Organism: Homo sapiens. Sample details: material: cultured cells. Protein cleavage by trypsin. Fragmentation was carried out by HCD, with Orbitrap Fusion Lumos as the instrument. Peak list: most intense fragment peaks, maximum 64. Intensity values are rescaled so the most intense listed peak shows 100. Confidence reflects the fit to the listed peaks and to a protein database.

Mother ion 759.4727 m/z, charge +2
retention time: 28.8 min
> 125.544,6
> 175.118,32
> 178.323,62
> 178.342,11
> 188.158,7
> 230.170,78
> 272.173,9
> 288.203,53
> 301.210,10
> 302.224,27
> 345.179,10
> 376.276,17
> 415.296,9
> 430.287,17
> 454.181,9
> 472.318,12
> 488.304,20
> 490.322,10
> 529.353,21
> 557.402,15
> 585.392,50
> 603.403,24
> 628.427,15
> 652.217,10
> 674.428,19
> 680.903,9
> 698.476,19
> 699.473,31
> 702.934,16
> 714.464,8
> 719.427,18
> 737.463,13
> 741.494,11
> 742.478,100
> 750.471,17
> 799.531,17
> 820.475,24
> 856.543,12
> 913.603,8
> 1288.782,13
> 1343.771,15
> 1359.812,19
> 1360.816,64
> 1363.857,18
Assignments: tag ion 230.170, y1 376.276, y2 490.322, a4 557.402, b4 585.392, y9^2 674.428, b5 698.476, y10^2 702.934, y5 719.427, p-H2O^2 750.471, b6 799.531, y6 820.475, b7 856.543
Proposed peptides: {"LGGK(+229.16)LTGTANK(+229.16)": "99%"}
Modified residues: a TMT 6/10/11-plex tag on K4 and a TMT 6/10/11-plex tag on K11
Explained intensity: 32%
Bond coverage: 8 of 10
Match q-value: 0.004
Protein's organism: Homo sapiens
Residues whose order the peaks leave open: G3-K4, T8-A9